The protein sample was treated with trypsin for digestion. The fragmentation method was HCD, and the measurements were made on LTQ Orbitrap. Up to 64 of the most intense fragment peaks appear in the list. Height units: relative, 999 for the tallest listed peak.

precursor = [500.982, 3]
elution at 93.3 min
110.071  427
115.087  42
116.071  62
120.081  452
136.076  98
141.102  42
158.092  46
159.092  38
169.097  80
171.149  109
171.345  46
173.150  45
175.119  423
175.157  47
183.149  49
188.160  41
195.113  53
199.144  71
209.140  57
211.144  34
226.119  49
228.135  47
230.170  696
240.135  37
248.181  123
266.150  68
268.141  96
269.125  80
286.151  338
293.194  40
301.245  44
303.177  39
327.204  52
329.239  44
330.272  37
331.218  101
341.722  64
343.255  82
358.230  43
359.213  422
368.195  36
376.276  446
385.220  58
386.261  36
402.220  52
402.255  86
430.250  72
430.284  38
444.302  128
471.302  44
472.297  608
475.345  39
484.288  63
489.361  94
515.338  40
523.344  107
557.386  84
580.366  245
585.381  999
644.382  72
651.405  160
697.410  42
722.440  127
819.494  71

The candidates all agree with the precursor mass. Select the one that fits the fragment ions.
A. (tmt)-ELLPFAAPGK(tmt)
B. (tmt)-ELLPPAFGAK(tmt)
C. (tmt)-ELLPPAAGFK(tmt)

C, peptide (tmt)-ELLPPAAGFK(tmt). b and y ions that find a matching peak: 5 for A, 7 for B and 9 for C.

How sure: highly likely
Annotation: y1 = 376.276, y2 = 523.344, y3 = 580.366, y4 = 651.405, y5 = 722.440, y6 = 819.494, b1 = 359.213, b2 = 472.297, b3 = 585.381, a1 = 331.218, a2 = 444.302, a3 = 557.386, int. PA-CO = 141.102, int. PA = 169.097, int. LP-CO = 183.149, int. PP = 195.113, int. LP = 211.144, int. PAA = 240.135, int. PPA = 266.150, immonium F = 120.081, tag ion = 230.170